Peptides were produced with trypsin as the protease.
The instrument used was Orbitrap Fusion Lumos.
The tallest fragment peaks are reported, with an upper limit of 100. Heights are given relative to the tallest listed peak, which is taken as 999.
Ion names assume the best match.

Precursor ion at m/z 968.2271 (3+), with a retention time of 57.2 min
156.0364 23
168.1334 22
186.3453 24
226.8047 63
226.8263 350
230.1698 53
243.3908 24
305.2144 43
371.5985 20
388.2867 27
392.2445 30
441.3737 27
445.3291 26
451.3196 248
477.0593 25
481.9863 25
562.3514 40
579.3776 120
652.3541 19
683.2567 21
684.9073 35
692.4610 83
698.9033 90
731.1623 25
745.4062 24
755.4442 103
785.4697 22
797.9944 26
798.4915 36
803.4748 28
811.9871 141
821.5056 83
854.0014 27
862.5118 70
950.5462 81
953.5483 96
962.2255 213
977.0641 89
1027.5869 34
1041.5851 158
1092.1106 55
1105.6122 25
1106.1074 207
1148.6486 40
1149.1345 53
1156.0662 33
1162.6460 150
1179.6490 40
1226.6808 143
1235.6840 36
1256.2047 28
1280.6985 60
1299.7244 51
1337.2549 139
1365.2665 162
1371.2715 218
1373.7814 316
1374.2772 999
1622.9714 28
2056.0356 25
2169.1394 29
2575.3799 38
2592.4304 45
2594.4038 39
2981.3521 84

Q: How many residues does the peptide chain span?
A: Number of residues: 17.

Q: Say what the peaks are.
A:
* 305.2144 = tag ion
* 392.2445 = b1
* 451.3196 = y1
* 562.3514 = y2-NH3
* 579.3776 = y2
* 692.4610 = y3
* 698.9033 = b7^2
* 755.4442 = b8^2
* 803.4748 = b9-NH3^2
* 811.9871 = b9^2
* 821.5056 = y4
* 854.0014 = b10-NH3^2
* 862.5118 = b10^2
* 950.5462 = y5
* 962.2255 = precursor-H2O^3
* 977.0641 = b12^2
* 1041.5851 = b13^2
* 1106.1074 = b14^2
* 1162.6460 = b15^2
* 1179.6490 = y7
* 1226.6808 = b16^2
* 1256.2047 = y16^2
* 1280.6985 = y8
* 1622.9714 = b9

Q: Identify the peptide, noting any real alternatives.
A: [+304.2071]-SGTRK[+304.2071]EELLTTQEELQK[+304.2071]
Confidence: confident
Not ruled out: nothing close

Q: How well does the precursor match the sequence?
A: Against the calculated m/z of 968.2270, the error is +0.1 ppm.

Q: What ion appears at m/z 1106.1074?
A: What appears at m/z 1106.1074 is b14^2, namely the first 14 residues (SGTRKEELLTTQEE), charge 2+.